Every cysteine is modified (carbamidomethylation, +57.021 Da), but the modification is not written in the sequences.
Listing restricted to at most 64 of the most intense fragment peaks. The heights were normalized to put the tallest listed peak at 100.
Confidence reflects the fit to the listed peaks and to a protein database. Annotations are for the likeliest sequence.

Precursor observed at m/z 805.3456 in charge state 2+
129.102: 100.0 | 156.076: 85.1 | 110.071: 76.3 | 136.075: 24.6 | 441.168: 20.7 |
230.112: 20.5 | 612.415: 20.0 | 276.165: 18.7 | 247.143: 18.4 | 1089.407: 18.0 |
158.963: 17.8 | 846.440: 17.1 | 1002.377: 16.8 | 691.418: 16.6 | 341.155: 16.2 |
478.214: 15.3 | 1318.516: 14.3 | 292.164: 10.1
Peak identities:
156.076 y1
341.155 y3
478.214 y4
1002.377 y8
1089.407 y9
1318.516 y11
292.164 b2
230.112 int. TQ
110.071 immonium H
136.075 immonium Y
Best candidate: KYTQSYSNCHGQH - very strong
Elemental formula: C67H96N22O23S; Calculated mass: 1608.6739 Da; Mass error: +1.7 ppm; Share of listed intensity explained: 56%; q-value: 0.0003; Measured neutral mass: 1608.677 Da; Specificity: one end was not made by the enzyme

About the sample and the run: Origin (species): Rattus norvegicus. The sample: method: nanoLC-MS/MS, data-dependent acquisition, label-free. Proteins were proteolysed with trypsin.